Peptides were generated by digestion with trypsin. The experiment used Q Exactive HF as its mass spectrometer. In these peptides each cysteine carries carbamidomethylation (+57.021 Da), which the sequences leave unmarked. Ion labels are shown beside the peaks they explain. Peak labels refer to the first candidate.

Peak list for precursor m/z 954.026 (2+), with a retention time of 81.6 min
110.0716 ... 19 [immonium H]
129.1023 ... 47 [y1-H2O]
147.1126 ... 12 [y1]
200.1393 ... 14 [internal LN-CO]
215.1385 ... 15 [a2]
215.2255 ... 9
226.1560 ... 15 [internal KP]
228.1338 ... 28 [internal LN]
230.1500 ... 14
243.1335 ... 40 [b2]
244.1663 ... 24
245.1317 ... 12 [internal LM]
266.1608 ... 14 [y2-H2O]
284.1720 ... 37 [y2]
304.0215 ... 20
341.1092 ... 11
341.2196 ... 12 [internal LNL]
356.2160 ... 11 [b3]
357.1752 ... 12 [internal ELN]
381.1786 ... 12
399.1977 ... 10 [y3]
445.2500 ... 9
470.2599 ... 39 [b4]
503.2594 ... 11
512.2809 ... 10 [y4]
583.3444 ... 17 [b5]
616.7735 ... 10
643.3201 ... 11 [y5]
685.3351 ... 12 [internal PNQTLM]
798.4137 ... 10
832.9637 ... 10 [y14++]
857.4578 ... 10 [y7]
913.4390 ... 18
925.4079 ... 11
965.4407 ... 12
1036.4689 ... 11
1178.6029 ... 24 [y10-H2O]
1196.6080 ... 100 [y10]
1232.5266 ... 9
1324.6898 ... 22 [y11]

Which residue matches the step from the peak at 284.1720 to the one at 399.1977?
The residue matching the gap of 115.0257 is aspartate (D), residue mass 115.0269.

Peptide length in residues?
16 amino acid residues.

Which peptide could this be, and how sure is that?
IELNLKPNQTLMIDHK (99%)

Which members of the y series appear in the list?
y1, y2, y3, y4, y5, y7, y10, y11 and y14.

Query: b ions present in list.
b2, b3, b4 and b5.

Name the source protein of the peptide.
Uncharacterized protein (HCCG_01210, A0ABN0BB63), residues 38 to 53; the same sequence is also encoded elsewhere (other genes: 1).

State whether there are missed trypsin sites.
There are none.